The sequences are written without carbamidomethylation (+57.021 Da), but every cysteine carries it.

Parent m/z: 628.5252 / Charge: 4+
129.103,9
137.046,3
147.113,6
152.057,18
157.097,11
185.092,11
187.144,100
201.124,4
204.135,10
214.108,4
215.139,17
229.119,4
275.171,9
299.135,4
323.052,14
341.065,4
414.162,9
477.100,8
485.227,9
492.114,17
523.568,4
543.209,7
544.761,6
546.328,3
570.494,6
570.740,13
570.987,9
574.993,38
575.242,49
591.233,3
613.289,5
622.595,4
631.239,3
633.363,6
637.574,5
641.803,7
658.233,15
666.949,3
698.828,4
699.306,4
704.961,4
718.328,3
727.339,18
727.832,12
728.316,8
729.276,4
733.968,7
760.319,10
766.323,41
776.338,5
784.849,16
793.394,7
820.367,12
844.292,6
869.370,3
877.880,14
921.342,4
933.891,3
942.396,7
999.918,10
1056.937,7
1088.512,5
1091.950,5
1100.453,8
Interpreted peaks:
y1 +K: 147.113
y2 +G: 204.135
y3 +A: 275.171
y6 +GTI: 546.328
y7 +S: 633.363
y8 +C: 793.394
y11 +GTH: 1088.512
y11^2: 544.761
y12^2 +H: 613.289
y13^2 +G: 641.803
y14^2 +N: 698.828
y15^2 +G: 727.339
y15^3: 485.227
y16^2 +D: 784.849
y16^3: 523.568
y17^2 +A: 820.367
y18^2 +D: 877.880
y19^2 +E: 942.396
y20^2 +D: 999.918
y20^3: 666.949
y21^2 +N: 1056.937
y21^3: 704.961
y22^2 +S: 1100.453
y22^3: 733.968
y23^3 +P: 766.323
y23^4: 574.993
b2 +TI: 215.139
y1-18: 129.103
y15-18^2: 718.328
y16-17^2: 776.338
y18-17^2: 869.370
y19-17^2: 933.891
y22-17^2: 1091.950
a2: 187.144
internal-PS-28: 157.097
internal-PS: 185.092
internal-PSN: 299.135
internal-PSND: 414.162
internal-PSNDE: 543.209
internal-PSNDED: 658.233
y23^4 13C: 575.242
Assignment: TIPSNDEDADGNGHGTHCSGTIAGK (confidence 0.99)
Modified residues: only the fixed ones
Molecular formula: C99H155N33O42S
Monoisotopic mass: 2510.0728 Da
Precursor error: -0.4 ppm
Explained intensity: 76%
Protein match: DNA, SC020 (AO090020000517, Q2U428)
Residues: 200-224

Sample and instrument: The study's record names Lathyrus oleraceus and Aspergillus oryzae RIB40. Sample conditions: material: aqueous extract of colonized pea; time: 7 days; medium: whole yellow pea (solid-state fermentation). The protease here was trypsin. MS instrument: Orbitrap Exploris 480.